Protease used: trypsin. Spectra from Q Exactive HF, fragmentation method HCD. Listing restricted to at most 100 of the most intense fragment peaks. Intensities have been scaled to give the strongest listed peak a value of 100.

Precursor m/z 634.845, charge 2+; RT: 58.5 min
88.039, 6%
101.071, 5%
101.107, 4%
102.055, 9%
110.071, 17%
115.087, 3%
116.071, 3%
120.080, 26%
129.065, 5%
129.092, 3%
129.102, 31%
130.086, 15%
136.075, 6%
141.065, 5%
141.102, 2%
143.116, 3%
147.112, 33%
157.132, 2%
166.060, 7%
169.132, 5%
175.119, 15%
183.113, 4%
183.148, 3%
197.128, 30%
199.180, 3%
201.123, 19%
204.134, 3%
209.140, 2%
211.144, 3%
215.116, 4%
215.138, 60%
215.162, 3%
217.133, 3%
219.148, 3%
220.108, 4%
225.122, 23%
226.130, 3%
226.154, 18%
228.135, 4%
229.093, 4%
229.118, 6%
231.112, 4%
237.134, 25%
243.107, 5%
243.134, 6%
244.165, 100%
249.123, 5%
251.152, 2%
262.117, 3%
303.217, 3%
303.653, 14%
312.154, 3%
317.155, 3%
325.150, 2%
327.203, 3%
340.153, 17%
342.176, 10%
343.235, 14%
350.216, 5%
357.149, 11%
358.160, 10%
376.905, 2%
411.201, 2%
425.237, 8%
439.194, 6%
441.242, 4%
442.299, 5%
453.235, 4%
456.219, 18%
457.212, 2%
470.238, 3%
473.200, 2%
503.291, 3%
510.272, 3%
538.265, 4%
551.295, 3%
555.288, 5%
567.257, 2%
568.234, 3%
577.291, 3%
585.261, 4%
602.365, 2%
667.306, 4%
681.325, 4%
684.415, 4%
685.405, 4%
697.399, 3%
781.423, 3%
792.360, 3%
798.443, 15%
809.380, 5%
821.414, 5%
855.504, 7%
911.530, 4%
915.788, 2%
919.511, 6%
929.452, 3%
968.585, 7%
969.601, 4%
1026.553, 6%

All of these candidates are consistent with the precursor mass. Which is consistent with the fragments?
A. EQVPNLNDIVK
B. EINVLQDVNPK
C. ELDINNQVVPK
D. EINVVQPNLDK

The answer is C, ELDINNQVVPK. Number of matched b and y ions: 1 for A, 5 for B, 9 for C and 3 for D.

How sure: 99%
Assigned peaks:
- y2, 244.165
- a2, 215.138
- y1, 147.112
- y1-H2O, 129.102
- internal-VP, 197.128
- b2-H2O, 225.122
- internal-LD-CO, 201.123
- y2-H2O, 226.154
- internal-NNQV, 456.219
- b3-H2O, 340.153
- y1-NH3, 130.086
- y7, 798.443
- y3, 343.235
- internal-NNQ, 357.149
- internal-INN, 342.176
- b3, 358.160
- a1, 102.055
- internal-LD, 229.118
- y9, 1026.553
- imm D, 88.039
- b2, 243.134
- imm Q, 101.071
- internal-NQ, 243.107
- b7-H2O, 809.380
- internal-VP-CO, 169.132
- y4, 442.299
- imm K, 101.107
- y8, 911.530
- internal-NN, 229.093
- b4-H2O, 453.235
- internal-IN, 228.135
- internal-NQVV, 441.242
- b6-H2O, 681.325
- internal-QVV, 327.203
- y7-NH3, 781.423